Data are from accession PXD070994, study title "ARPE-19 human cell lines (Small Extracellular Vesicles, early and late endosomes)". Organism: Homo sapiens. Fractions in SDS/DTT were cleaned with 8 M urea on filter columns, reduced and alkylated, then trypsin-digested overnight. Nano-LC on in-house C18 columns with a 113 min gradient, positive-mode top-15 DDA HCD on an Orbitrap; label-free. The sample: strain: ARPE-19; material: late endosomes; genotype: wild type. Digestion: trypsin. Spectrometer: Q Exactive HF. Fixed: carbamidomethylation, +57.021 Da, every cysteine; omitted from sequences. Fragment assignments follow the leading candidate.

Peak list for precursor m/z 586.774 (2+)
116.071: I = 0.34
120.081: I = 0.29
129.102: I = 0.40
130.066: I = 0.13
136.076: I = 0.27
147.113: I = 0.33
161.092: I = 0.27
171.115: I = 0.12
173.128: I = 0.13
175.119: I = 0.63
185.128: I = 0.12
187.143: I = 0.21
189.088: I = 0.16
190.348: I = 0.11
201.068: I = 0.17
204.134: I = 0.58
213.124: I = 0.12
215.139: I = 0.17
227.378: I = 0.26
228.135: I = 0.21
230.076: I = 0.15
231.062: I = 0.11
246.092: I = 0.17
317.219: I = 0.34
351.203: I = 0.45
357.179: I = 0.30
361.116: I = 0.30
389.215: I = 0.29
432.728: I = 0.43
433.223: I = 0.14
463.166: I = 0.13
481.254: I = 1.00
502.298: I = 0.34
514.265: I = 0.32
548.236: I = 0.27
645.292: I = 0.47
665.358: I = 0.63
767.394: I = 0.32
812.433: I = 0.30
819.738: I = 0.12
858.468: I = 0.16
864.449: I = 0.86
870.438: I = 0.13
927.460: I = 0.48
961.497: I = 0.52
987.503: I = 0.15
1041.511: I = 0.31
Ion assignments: 175.119 y1, 665.358 y5, 927.460 y7, 502.298 y4, 1041.511 y8, 812.433 y6, 361.116 b3, 389.215 y3, 120.081 imm. F, 136.076 imm. Y, 246.092 b2
Candidate: MNDFYIVDR, 99%
Modifications: none
Molecular formula: C52H77N13O16S
Calculated mass: 1171.5332 Da
Explained intensity: 28%
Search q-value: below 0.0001
Residues whose order the peaks leave open: V7-D8